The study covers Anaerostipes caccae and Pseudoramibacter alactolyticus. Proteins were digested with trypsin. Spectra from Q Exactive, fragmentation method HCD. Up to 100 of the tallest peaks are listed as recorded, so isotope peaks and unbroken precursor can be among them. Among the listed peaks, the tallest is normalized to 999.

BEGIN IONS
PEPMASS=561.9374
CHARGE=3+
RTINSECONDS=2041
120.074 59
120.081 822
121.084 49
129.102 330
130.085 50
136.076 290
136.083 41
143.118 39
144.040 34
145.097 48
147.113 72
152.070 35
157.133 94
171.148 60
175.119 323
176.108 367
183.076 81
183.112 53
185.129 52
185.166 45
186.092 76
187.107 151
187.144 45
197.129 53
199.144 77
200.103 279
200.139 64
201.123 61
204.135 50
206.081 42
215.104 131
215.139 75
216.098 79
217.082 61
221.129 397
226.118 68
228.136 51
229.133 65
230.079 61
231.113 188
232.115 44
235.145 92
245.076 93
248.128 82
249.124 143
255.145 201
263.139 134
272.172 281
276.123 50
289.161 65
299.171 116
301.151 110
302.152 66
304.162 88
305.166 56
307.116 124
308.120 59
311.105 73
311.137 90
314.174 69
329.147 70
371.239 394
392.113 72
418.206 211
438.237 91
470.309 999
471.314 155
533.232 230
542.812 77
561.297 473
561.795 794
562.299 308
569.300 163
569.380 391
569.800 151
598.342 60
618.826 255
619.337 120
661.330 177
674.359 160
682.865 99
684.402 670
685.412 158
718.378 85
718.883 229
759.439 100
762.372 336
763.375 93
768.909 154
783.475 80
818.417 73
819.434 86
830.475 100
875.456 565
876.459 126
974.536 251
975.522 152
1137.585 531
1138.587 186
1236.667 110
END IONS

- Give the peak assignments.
  175.119  y1 +R
272.172  y2 +P
371.239  y3 +V
470.309  y4 +V
569.380  y5 +V
684.402  y6 +D
783.475  y7 +V
255.145  y2-NH3
329.147  b4-H2O
314.174  internal VDV
392.113  internal M(+15.99)DE
136.076  Imm-Y
471.314  y4 M+1
685.412  y6 M+1

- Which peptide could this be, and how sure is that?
  #1 GSTTYM(+15.99)DEVDVVVPR (99%)
Probably mixed in: FTAQVYVLTKDEGGR (3+), giving b2 249.124, y3 289.161, y4 418.206, y5 533.232, y6 661.330, y7 762.372, y8 875.456, y10 1137.585, y11 1236.667